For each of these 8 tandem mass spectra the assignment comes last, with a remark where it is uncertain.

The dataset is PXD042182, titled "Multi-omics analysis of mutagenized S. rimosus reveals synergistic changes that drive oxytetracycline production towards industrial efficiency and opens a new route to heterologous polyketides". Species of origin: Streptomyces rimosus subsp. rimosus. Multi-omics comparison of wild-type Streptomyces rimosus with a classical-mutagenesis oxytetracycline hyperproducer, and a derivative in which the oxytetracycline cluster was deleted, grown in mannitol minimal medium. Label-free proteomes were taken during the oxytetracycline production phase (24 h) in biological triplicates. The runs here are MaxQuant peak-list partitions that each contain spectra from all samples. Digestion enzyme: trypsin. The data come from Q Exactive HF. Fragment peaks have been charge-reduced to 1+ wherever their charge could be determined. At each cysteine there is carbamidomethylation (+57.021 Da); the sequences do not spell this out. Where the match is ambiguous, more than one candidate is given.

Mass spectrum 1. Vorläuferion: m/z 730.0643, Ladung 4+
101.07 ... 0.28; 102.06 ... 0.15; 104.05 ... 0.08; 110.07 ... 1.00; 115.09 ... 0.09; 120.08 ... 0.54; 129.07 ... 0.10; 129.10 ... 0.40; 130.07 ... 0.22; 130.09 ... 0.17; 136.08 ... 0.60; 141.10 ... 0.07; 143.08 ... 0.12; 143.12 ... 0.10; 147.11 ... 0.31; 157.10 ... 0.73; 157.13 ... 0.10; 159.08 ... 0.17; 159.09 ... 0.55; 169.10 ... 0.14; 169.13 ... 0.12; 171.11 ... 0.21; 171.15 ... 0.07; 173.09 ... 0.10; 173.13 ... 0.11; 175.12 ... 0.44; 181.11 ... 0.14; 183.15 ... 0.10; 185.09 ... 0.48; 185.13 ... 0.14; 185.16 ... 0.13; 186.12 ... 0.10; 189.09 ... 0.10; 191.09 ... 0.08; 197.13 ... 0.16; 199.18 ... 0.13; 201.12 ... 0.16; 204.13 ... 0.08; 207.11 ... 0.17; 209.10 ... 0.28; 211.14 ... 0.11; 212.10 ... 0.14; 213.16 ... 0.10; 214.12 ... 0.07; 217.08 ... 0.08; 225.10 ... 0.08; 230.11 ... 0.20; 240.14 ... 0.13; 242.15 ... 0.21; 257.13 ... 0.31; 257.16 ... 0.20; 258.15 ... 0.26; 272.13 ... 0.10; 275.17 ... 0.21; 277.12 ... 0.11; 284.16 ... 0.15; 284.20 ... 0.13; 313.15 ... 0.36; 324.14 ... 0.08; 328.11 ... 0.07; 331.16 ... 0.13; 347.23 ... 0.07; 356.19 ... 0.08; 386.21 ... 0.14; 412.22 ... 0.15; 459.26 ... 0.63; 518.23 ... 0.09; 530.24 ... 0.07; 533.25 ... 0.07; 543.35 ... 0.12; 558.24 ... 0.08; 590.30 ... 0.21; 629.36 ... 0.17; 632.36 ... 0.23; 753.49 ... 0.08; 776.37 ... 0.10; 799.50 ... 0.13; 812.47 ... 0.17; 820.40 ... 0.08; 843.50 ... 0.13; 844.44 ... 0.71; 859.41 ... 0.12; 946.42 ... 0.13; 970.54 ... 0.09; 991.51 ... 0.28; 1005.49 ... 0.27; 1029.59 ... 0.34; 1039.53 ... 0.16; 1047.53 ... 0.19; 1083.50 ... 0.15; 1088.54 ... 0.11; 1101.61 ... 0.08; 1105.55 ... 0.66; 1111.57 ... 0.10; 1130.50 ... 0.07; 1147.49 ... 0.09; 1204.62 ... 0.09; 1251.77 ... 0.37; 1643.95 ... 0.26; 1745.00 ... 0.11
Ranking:
* SPSFADHYTQTAMFWHSM[Oxidation]ADWEQK: 85%
Cleavages seen: 7 of 23; Measured neutral mass: 2916.228 Da
Identified fragments: immonium Q (101.07); immonium E (102.06); immonium M (104.05); immonium H (110.07); immonium F (120.08); y1-18 (129.10); y1-17 (130.09); immonium Y (136.08); y1 (147.11); a2 (157.10); immonium W (159.09); b2 (185.09); y2-18 (257.16); y2-17 (258.15); b3 (272.13); y2 (275.17); int TQT-18 (313.15); int TQT (331.16); y3-18 (386.21); int PSFAD (518.23); int HYTQ (530.24); y4 (590.30); y6 (776.37); y9 (1147.49)

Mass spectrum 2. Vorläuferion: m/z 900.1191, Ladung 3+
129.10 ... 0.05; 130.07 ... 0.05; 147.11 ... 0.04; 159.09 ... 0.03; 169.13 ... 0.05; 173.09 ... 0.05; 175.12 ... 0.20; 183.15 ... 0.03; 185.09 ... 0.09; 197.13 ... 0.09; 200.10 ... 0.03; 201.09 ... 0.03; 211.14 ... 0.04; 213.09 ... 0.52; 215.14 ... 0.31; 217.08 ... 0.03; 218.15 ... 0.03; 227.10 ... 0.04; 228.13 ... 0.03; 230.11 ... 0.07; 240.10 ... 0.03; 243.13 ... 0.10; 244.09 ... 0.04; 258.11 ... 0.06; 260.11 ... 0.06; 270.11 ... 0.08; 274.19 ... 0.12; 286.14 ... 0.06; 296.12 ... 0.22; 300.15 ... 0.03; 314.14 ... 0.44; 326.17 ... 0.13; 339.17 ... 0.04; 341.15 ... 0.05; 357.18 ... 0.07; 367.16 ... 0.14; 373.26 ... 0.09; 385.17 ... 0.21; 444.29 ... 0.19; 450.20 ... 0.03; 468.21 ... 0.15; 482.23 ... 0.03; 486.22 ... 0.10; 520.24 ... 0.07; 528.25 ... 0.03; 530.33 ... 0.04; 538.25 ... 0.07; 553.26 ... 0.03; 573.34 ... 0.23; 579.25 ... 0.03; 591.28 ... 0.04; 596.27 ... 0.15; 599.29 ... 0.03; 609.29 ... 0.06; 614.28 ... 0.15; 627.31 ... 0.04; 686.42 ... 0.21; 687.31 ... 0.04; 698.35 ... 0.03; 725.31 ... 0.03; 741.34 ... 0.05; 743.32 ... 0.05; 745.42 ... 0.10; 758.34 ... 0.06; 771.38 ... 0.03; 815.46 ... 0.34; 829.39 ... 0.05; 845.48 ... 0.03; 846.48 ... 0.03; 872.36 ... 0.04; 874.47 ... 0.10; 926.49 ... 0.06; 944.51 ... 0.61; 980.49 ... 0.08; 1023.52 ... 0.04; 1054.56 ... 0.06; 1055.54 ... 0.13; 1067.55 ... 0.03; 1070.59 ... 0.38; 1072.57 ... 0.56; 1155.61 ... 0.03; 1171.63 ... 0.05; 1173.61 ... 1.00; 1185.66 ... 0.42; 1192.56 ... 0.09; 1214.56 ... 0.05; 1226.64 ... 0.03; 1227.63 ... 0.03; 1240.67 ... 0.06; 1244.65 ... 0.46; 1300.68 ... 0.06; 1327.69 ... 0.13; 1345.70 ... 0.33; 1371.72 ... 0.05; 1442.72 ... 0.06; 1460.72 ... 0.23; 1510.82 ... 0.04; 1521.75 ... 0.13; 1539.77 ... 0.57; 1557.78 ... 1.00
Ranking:
* MQQDLAAAQQELAETPVEGSAGGGLVK: 90%
Cleavages seen: 13 of 26; Measured neutral mass: 2697.335 Da
Identified fragments: y1-18 (129.10); y1 (147.11); b2 (260.11); y6 (530.33); b6 (687.31); y9 (745.42); b7 (758.34); b8 (829.39); y10 (874.47); y12 (1070.59); y13 (1171.63); b11 (1214.56); y14 (1300.68); y15 (1371.72)

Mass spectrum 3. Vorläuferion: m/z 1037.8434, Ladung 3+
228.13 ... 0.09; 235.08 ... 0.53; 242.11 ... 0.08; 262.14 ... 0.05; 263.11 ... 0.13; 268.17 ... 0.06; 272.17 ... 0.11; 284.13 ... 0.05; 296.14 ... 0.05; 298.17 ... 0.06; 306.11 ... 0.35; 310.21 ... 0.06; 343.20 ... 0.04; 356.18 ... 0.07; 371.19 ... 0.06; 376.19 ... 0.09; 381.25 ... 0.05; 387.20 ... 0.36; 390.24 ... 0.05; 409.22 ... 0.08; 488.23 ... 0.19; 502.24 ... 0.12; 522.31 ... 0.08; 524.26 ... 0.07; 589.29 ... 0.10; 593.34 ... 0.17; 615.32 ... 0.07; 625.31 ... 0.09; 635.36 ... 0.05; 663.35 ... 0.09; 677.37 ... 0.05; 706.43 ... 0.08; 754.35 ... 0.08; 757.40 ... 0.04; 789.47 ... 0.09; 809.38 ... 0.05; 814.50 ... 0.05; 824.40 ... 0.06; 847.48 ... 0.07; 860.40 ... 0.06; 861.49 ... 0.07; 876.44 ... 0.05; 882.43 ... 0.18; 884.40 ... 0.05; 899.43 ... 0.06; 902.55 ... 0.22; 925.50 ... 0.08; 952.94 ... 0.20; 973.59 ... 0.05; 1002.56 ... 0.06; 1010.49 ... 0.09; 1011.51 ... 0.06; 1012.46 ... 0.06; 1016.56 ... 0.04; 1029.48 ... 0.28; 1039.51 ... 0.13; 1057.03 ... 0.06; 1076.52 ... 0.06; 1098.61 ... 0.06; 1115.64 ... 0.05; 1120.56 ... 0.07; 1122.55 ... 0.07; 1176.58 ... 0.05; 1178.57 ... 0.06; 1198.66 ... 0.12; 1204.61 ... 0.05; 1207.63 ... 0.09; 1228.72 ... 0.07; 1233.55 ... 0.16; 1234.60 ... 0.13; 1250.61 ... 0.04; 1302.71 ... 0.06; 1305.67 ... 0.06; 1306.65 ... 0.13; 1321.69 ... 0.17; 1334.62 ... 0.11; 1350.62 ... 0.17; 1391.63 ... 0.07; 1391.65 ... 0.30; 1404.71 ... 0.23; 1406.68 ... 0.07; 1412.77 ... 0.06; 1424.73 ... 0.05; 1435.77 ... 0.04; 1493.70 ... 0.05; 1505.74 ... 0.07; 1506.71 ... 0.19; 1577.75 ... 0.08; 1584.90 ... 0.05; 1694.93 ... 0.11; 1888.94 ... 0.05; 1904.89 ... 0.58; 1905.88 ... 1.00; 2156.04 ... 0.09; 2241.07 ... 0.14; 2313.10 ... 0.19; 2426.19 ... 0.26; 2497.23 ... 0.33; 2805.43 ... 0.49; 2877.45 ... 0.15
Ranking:
* SM[Oxidation]APVLALASHIPSSEIGTGFFQETHPDR: 99%
Cleavages seen: 15 of 28; Measured neutral mass: 3110.508 Da
Identified fragments: b2 (235.08); b3-64 (242.11); int APV (268.17); int ASH (296.14); b3 (306.11); int PVL (310.21); int ALAS (343.20); int APVL (381.25); y3 (387.20); int LASH (409.22); b5 (502.24); y4 (524.26); b6 (615.32); y5 (625.31); y6 (754.35); y17^2 (952.94); y8-17 (1012.46); y8 (1029.48); b12 (1207.63); y10 (1233.55); y24^2 (1305.67); y11 (1334.62); y12 (1391.63); y17 (1904.89); y17 M+1 (1905.88); y21 (2313.10); y22 (2426.19); y23 (2497.23); y27 (2877.45)

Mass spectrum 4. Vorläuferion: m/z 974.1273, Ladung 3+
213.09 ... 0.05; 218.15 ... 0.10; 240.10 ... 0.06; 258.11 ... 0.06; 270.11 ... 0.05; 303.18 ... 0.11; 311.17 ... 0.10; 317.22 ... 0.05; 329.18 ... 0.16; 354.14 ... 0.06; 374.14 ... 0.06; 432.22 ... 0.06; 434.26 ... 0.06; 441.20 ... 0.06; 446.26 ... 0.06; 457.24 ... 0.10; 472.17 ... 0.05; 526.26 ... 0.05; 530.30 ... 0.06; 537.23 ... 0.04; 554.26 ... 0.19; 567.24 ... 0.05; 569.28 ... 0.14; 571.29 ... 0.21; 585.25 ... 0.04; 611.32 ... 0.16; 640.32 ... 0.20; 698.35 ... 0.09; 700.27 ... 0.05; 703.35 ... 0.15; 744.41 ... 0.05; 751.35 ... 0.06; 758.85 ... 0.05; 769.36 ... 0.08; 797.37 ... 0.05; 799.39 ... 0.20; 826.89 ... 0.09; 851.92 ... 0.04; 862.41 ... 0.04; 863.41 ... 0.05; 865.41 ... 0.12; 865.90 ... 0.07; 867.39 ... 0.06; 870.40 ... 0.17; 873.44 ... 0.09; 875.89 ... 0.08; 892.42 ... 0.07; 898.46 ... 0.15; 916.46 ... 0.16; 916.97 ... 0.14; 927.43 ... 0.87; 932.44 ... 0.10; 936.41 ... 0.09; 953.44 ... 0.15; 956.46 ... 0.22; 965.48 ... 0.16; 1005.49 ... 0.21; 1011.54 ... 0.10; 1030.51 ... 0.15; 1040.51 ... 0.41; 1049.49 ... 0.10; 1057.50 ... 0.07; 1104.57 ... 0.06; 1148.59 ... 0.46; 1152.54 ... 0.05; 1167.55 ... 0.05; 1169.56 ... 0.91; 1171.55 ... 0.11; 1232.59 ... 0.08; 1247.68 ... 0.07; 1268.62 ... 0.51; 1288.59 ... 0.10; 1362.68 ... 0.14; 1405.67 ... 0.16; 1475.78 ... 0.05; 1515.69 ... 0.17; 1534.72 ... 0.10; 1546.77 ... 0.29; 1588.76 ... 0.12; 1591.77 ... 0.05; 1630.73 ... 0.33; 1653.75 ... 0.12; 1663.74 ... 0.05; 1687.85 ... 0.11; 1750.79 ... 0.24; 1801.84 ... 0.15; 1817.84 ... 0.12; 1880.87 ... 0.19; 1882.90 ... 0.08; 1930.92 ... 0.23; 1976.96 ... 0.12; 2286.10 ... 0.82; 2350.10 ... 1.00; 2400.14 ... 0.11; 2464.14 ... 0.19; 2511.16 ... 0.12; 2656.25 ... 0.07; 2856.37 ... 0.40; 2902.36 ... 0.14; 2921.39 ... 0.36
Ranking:
* AKEQNPEM[Oxidation]IISEEHVELGTEAHEAGR: 99%
Cleavages seen: 20 of 25; Measured neutral mass: 2919.360 Da
Identified fragments: int EQ-18 (240.10); int EQ (258.11); y3 (303.18); b3-18 (311.17); b3 (329.18); int PEM[Oxidation] (374.14); y4 (432.22); b4 (457.24); b5-17 (554.26); y5 (569.28); b5 (571.29); y6 (640.32); y13^2 (703.35); y7-18 (751.35); y14-18^2 (758.85); y7 (769.36); b7 (797.37); b14^2 (826.89); y16-17^2 (867.39); y8 (870.40); y16^2 (875.89); y9 (927.43); y17^2 (932.44); y10 (1040.51); b9 (1057.50); y11-17 (1152.54); b21-18^2 (1167.55); y11 (1169.56); y22^2 (1232.59); y12 (1268.62); y13 (1405.67); b13 (1515.69); y14 (1534.72); b14-64 (1588.76); y15 (1663.74); y16 (1750.79); b16 (1880.87); y18 (1976.96); y21-64 (2286.10); y21 (2350.10); y22-64 (2400.14); y22 (2464.14)

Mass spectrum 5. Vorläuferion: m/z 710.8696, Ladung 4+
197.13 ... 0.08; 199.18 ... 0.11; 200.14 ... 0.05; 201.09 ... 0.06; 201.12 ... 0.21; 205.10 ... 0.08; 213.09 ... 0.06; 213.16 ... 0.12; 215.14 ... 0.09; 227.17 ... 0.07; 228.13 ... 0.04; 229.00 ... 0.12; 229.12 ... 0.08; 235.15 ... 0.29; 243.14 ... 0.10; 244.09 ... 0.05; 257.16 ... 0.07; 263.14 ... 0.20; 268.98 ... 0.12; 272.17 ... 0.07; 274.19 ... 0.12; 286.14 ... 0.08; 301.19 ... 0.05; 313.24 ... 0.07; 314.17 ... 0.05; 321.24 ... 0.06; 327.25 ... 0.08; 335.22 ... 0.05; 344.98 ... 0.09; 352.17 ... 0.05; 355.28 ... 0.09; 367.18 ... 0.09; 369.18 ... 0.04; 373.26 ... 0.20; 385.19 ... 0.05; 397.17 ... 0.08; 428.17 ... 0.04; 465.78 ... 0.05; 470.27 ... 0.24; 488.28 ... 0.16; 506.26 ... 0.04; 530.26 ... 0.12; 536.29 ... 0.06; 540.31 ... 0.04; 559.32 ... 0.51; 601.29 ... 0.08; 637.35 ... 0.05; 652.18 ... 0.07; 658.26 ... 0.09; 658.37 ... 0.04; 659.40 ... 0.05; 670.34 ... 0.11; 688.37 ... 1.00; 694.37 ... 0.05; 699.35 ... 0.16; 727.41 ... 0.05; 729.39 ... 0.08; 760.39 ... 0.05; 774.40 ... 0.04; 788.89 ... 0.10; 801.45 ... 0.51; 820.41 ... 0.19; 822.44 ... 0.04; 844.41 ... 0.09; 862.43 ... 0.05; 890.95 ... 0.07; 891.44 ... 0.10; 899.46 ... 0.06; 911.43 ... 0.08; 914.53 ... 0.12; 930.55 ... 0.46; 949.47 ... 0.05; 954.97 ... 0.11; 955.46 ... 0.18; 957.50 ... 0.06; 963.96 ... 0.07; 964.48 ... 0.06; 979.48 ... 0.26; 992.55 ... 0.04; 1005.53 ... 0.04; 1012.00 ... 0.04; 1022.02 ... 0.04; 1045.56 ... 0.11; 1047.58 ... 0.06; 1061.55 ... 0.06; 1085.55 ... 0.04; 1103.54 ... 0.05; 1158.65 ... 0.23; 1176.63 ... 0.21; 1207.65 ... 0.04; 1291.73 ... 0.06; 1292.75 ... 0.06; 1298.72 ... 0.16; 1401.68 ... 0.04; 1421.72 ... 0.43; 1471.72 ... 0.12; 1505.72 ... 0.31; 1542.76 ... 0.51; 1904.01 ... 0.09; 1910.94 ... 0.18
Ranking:
* GFFDAGKPVAAICHAPWTLIEADVVR: 99%
Cleavages seen: 13 of 25; Measured neutral mass: 2839.449 Da
Identified fragments: b2 (205.10); int DAG (244.09); y2-17 (257.16); y2 (274.19); int ADV (286.14); int IEA (314.17); b3 (352.17); y3 (373.26); y4-18 (470.27); y4 (488.28); y5 (559.32); y6-18 (670.34); y6 (688.37); y7 (801.45); b8 (820.41); y8 (914.53); b18-18^2 (954.97); b18-17^2 (955.46); b18^2 (963.96); b19-17^2 (1012.00); b11 (1061.55); y11 (1298.72); b14 (1471.72); b15 (1542.76); y17-18 (1904.01)

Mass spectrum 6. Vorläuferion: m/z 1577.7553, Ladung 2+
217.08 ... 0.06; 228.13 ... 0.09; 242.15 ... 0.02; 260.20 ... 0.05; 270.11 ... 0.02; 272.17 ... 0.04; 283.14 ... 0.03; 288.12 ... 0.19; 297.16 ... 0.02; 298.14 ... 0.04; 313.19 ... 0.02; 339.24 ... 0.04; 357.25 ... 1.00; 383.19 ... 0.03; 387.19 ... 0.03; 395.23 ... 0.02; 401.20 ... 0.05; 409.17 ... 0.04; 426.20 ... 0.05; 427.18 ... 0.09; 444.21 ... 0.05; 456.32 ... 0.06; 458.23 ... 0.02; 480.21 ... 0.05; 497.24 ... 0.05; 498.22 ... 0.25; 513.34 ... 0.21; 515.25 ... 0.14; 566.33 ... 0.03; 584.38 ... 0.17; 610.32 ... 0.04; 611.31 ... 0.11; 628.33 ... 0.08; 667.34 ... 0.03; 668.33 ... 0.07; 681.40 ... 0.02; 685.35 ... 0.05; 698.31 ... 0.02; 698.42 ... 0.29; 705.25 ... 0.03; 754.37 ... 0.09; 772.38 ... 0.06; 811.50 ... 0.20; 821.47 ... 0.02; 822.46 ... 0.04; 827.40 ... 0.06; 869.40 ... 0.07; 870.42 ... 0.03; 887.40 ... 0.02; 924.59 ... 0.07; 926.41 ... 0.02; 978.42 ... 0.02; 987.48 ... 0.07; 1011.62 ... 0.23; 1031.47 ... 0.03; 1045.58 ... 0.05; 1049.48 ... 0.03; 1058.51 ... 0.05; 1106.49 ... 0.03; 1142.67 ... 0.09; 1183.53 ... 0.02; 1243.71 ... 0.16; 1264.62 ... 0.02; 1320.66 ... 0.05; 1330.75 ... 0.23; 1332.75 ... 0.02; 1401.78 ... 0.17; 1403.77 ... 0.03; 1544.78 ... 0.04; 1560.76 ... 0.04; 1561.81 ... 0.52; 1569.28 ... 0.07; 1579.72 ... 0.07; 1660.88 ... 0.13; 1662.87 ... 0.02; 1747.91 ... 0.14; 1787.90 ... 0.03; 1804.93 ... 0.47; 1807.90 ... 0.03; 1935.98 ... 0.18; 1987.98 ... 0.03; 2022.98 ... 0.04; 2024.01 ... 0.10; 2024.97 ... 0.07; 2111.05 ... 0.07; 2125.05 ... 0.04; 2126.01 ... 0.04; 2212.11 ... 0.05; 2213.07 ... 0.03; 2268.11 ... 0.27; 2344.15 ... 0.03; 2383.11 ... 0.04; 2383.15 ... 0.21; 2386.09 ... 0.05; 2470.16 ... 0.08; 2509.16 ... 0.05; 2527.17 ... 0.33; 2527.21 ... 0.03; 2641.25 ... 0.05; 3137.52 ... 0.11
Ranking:
* ESAGVAGLSHDGSLIAVEHTEHGDAMHSAIR: 40%
* ESAGVGALSHDGSLIAVEHTEHGDAMHSAIR: 20%
Two adjacent residues could be the other way round.
Measured neutral mass: 3153.496 Da
Identified fragments (best match): b2 (217.08); b3-18 (270.11); b3 (288.12); b5-18 (426.20); b5 (444.21); b6-18 (497.24); b6 (515.25); b8-18 (667.34); b8 (685.35); b9-18 (754.37); b9 (772.38); y22 (2383.11); y23 (2470.16)

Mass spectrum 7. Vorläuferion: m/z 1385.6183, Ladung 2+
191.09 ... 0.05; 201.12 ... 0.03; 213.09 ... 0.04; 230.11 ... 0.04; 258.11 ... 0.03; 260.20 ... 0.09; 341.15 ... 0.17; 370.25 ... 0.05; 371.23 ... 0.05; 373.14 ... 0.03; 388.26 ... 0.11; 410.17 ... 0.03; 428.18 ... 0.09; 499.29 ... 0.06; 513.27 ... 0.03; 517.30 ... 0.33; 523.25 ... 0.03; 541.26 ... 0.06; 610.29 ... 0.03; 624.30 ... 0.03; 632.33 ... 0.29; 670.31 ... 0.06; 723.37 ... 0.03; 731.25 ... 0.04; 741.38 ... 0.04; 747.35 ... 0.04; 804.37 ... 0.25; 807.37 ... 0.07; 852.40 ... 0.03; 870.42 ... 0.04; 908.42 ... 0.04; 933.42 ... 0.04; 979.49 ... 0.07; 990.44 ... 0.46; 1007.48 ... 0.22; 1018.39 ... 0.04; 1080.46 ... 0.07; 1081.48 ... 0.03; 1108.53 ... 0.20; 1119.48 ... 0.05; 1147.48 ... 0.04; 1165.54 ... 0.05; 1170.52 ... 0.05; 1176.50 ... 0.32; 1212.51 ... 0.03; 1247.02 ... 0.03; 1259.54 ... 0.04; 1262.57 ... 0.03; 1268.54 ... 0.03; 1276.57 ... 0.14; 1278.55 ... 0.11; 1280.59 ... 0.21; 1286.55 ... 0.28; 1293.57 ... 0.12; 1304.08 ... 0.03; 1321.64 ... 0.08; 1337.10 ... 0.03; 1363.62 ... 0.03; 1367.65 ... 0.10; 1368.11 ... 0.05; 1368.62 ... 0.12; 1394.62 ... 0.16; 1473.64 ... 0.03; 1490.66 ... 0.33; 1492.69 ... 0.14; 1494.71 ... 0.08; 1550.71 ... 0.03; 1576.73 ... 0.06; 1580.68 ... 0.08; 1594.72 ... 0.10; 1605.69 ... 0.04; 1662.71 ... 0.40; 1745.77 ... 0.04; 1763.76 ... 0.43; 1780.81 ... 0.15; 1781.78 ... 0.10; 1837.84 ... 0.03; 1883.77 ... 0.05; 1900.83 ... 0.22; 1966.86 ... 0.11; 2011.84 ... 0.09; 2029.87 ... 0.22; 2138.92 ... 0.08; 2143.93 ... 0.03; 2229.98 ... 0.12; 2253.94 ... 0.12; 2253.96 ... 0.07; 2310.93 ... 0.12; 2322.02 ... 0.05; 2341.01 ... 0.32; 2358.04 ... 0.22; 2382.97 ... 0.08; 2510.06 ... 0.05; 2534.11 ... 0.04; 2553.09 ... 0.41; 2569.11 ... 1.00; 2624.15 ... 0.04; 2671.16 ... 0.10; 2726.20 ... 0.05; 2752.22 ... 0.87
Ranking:
* VTPDQSIEHTGDNVTGEGEGDDEQIK: 99%
Cleavages seen: 22 of 25; Measured neutral mass: 2769.222 Da
Identified fragments: b2 (201.12); int PD (213.09); int EQ-28 (230.11); int EQ (258.11); y2 (260.20); int PDQ (341.15); y3-18 (370.25); y3-17 (371.23); int DEQ (373.14); y3 (388.26); int PDQS (428.18); y4-18 (499.29); a5 (513.27); y4 (517.30); b5-18 (523.25); b5 (541.26); b6-18 (610.29); y5 (632.33); b7-18 (723.37); b7 (741.38); y6 (747.35); y7 (804.37); b8-18 (852.40); b8 (870.42); y8 (933.42); a9 (979.49); y9 (990.44); b9 (1007.48); b10 (1108.53); y10 (1119.48); b11 (1165.54); y22-18^2 (1170.52); y11 (1176.50); b24-18^2 (1247.02); y12-18 (1259.54); b12-18 (1262.57); y24-18^2 (1276.57); b12 (1280.59); b13 (1394.62); y14-17 (1473.64); y14 (1490.66); b15-18 (1576.73); b15 (1594.72); y15 (1605.69); y16 (1662.71); y17-18 (1745.77); y17 (1763.76); b17 (1780.81); b18 (1837.84); y18-17 (1883.77); y18 (1900.83); b19 (1966.86); y19-18 (2011.84); y19 (2029.87); b21 (2138.92); y21 (2229.98); b22 (2253.94); y22-17 (2341.01); y22 (2358.04); b23 (2382.97); y24-17 (2553.09); b25 (2624.15); y25 (2671.16)

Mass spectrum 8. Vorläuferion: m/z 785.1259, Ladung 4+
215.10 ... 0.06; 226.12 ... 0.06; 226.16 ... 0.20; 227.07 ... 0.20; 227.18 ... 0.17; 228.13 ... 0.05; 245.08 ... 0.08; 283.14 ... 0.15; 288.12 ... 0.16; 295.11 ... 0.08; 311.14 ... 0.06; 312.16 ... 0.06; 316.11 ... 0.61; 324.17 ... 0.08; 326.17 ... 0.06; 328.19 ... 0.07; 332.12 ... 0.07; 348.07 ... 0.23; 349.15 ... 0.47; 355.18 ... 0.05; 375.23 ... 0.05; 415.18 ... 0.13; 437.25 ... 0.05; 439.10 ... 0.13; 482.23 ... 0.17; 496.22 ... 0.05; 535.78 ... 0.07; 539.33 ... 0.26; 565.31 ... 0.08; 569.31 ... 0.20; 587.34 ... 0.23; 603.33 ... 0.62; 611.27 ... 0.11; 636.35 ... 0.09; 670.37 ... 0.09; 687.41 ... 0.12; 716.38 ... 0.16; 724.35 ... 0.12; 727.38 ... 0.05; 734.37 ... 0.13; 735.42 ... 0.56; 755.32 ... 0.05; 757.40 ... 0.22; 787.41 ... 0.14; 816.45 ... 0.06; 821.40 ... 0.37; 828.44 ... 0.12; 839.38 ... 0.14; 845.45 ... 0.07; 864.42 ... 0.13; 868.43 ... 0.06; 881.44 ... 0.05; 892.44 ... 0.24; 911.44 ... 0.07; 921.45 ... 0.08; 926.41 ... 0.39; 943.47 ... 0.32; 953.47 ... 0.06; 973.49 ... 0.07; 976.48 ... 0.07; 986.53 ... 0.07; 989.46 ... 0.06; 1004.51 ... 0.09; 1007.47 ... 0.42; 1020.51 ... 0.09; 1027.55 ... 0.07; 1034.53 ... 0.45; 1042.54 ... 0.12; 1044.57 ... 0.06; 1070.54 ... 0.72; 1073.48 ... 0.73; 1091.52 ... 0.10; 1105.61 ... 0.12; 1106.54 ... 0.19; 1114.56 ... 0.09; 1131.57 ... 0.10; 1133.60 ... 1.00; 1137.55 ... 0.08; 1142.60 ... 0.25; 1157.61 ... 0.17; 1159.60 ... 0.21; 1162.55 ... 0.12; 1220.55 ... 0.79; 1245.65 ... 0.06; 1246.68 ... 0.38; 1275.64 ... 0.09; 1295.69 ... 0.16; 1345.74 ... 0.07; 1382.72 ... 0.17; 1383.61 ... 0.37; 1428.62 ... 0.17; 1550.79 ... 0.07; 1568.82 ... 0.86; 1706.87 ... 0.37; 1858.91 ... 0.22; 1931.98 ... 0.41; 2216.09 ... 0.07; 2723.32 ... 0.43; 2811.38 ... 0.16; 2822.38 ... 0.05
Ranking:
* [Acetyl]-SDAVSSTMTFHPQPAGGEPKPWAFPAPER: 90%
Cleavages seen: 11 of 28; Measured neutral mass: 3136.474 Da
Identified fragments: int PAG (226.12); b2-18 (227.07); b2 (245.08); int PAGG (283.14); a3 (288.12); b3 (316.11); int PWA (355.18); b4 (415.18); y9^2 (535.78); y5 (569.31); y6 (716.38); y7 (787.41); y8 (973.49); y9 (1070.54); y11 (1295.69); y16 (1706.87); y18 (1931.98); y25 (2723.32); y26 (2822.38)